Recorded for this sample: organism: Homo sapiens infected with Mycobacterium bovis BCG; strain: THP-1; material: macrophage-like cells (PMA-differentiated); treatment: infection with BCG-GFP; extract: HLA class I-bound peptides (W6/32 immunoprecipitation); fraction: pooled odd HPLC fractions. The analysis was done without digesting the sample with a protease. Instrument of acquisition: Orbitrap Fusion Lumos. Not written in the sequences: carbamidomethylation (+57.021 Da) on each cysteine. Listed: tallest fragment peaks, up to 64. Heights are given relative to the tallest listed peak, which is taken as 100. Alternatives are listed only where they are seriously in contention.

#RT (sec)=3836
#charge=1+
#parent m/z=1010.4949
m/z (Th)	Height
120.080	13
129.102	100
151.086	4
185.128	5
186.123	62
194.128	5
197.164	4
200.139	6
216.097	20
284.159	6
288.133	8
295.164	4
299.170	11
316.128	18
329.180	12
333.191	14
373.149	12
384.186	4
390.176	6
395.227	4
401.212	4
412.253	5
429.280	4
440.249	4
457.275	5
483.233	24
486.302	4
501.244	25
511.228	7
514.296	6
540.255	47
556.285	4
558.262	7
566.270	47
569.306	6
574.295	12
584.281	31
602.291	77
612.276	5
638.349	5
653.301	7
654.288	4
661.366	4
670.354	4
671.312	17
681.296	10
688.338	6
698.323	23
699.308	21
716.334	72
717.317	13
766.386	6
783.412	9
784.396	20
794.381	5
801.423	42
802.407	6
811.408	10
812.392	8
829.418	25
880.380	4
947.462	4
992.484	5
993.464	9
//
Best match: [-17.0265]-QGFGKTNIY [0.99]
Precursor error: +0.7 ppm | Matched intensity: 49% | Bond coverage: 6 of 8 | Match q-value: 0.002 | Order taken from the database: Q1-F3
Marked peaks:
imm(F): 120.080
a3: 288.133
y2: 295.164
b3: 316.128
internal TNI: 329.180
internal FGK: 333.191
b4: 373.149
internal GKTN: 401.212
internal KTNI: 457.275
b5-H2O: 483.233
b5: 501.244
a6: 574.295
b6-H2O: 584.281
b6: 602.291
y5: 638.349
a7: 688.338
b7-H2O: 698.323
b7-NH3: 699.308
b7: 716.334
a8: 801.423
b8-H2O: 811.408
b8-NH3: 812.392
b8: 829.418
precursor-H2O: 992.484
precursor-NH3: 993.464